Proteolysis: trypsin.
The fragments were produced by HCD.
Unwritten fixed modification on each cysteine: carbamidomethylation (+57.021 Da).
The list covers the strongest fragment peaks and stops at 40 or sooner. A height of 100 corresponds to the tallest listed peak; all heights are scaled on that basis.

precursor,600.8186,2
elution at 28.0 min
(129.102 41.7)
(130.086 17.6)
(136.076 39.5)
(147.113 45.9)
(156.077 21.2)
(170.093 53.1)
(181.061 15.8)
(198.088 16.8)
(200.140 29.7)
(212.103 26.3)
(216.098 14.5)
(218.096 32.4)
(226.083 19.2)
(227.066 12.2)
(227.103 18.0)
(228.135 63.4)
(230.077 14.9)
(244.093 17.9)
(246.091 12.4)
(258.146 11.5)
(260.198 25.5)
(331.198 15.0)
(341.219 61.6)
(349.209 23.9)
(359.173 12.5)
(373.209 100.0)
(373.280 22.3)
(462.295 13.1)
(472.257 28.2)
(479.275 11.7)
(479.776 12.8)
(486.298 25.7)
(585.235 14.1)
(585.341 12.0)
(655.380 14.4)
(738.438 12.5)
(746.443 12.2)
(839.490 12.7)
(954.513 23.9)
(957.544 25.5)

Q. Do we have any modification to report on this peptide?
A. No, none.

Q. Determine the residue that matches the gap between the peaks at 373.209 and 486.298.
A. Subtraction gives 113.089, which matches the residue mass of leucine or isoleucine (L/I) (113.084).

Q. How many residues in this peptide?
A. Residue count: 10.

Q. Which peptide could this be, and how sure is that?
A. QDPNFIIPEK
Confidence in the match: confident, 99%

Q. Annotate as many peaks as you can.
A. 373.209 is y3+, 147.113 is y1+, 129.102 is y1-H2O+, 472.257 is int PNFI, 486.298 is y4+, 957.544 is y8+, 226.083 is b2-H2O+, 244.093 is b2+, 130.086 is y1-NH3+, 216.098 is a2+, 585.235 is b5-NH3+, 479.776 is y8++ M+1, 359.173 is int PNF, 746.443 is y6+, 227.066 is b2-NH3+, 585.341 is int PNFII, 479.275 is y8++, 258.146 is y2-H2O+

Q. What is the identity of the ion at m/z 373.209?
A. Assignment for m/z 373.209: y3+, i.e. the last 3 residues (PEK), charge 1+.

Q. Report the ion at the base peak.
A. The peak at m/z 373.209 is assigned to y3+, which represents the last 3 residues (PEK), charge 1+.

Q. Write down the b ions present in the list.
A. b2.

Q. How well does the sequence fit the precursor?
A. Referenced to the computed m/z of 600.8166, the error is +3.3 ppm.